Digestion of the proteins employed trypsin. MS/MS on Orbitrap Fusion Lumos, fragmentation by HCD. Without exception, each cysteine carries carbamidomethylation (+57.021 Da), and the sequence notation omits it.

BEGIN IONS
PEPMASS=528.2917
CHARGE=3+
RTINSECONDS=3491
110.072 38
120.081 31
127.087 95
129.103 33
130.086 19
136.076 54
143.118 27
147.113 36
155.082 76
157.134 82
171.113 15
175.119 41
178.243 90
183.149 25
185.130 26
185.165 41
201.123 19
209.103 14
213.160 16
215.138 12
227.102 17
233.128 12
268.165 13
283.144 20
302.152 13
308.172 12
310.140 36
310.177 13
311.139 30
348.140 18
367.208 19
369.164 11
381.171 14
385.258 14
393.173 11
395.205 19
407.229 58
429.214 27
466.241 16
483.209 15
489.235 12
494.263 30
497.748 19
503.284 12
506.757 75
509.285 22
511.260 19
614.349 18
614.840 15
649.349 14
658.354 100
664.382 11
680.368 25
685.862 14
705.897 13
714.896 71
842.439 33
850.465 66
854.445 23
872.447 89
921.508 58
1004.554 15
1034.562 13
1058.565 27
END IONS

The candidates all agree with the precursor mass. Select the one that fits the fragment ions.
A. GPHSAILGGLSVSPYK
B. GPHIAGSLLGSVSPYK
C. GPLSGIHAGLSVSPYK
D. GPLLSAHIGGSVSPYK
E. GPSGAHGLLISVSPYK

GPLSGIHAGLSVSPYK, candidate C.

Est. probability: 0.99
Fragment matches: 110.07 is H immonium, 127.09 is a2, 129.10 is y1-H2O, 130.09 is y1-NH3, 136.08 is Y immonium, 143.12 is internal GI-CO, 147.11 is y1, 155.08 is b2, 171.11 is internal GI, 201.12 is internal LS, 209.10 is internal HA, 268.17 is b3, 308.17 is internal GIH, 310.18 is y2, 367.21 is b8^2+, 395.21 is internal SGIH, 407.23 is y3, 494.26 is y4, 509.29 is y15^3+, 614.84 is y12^2+, 649.35 is y13-H2O^2+, 658.35 is y13^2+, 680.37 is y6, 705.90 is y14-H2O^2+, 714.90 is y14^2+, 850.47 is y8, 921.51 is y9, 1058.57 is y10